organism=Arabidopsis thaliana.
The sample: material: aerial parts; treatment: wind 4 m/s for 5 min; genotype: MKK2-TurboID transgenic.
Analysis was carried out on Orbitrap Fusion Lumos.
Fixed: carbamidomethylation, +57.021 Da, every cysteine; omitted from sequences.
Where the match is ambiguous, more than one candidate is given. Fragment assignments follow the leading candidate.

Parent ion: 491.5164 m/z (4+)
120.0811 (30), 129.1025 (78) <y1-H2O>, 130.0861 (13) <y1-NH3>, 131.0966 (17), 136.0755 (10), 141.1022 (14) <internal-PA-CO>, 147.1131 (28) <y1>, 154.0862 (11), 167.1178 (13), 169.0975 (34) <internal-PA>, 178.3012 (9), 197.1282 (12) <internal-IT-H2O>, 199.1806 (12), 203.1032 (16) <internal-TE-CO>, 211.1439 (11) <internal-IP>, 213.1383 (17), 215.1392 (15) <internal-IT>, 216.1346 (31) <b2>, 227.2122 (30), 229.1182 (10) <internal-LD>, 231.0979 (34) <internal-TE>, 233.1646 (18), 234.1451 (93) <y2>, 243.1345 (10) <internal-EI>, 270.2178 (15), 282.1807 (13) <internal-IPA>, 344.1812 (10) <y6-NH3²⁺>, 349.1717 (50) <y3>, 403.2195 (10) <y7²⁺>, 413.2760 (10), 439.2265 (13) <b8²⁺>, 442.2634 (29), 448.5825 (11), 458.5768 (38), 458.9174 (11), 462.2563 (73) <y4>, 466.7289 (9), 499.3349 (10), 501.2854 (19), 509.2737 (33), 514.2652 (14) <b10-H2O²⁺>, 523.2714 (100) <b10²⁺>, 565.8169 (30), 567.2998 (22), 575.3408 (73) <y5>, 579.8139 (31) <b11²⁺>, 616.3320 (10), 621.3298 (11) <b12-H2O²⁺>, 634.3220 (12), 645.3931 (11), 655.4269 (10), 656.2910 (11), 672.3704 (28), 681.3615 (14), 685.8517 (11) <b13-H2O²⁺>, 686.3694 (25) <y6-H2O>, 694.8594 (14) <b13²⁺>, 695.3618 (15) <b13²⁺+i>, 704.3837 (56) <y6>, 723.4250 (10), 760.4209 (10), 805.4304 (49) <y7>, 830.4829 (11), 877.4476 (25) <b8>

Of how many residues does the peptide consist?
18 residues in total.

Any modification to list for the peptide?
Yes, this peptide has oxidation on M6.

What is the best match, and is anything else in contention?
  SKEGSM(+15.99)KIPAITEILDSK: 99%

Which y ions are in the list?
y1, y2, y3, y4, y5, y6 and y7.